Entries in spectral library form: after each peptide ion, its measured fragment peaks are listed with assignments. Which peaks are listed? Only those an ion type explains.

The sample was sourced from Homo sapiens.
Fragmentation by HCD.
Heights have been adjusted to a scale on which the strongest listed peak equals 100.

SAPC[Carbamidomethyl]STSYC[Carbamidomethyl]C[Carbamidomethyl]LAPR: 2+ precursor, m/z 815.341
1. 131.082 (9) = a2
2. 133.043 (4) = immonium C(cam)
3. 159.076 (4) = b2
4. 255.146 (3) = y2-NH3
5. 272.173 (23) = y2
6. 343.210 (14) = y3
7. 345.123 (14) = internal PC[Carbamidomethyl]S
8. 456.299 (6) = y4
9. 687.788 (12) = y11^2+
10. 736.310 (100) = y12^2+
11. 776.358 (23) = y6
12. 806.342 (5) = precursor-H2O^2+
13. 939.423 (16) = y7
How sure: very high

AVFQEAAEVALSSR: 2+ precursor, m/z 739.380
1. 120.081 (36) = immonium F
2. 143.118 (17) = a2
3. 171.113 (8) = b2
4. 175.119 (6) = y1
5. 201.087 (3) = internal EA
6. 258.107 (7) = internal QE
7. 262.148 (4) = y2
8. 276.132 (43) = internal FQ
9. 318.180 (8) = b3
10. 329.142 (5) = internal QEA
11. 349.182 (26) = y3
12. 405.176 (15) = internal FQE
13. 429.211 (27) = b4-NH3
14. 462.269 (7) = y4
15. 476.210 (6) = internal FQEA
16. 533.306 (34) = y5
17. 571.793 (6) = y11-H2O^2+
18. 575.277 (5) = b5
19. 632.371 (26) = y6
20. 646.313 (5) = b6
21. 761.405 (37) = y7
22. 832.446 (64) = y8
23. 846.398 (7) = b8
24. 903.484 (70) = y9
25. 1032.529 (100) = y10
26. 1143.556 (7) = y11-NH3
27. 1160.601 (44) = y11
28. 1307.655 (16) = y12
How sure: very high

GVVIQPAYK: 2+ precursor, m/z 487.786
1. 129.102 (64) = a2
2. 130.086 (3) = y1-NH3
3. 136.075 (4) = immonium Y
4. 147.113 (3) = y1
5. 157.096 (30) = b2
6. 169.096 (4) = internal PA
7. 185.165 (22) = internal VI-CO
8. 213.159 (10) = internal VI
9. 242.149 (11) = internal IQ
10. 256.165 (25) = b3
11. 292.165 (3) = y2-H2O
12. 310.175 (13) = y2
13. 332.158 (5) = internal PAY
14. 341.218 (9) = internal VIQ
15. 381.211 (5) = y3
16. 478.264 (100) = y4
17. 589.296 (45) = y5-NH3
18. 606.323 (26) = y5
19. 719.407 (60) = y6
20. 818.473 (66) = y7
How sure: very high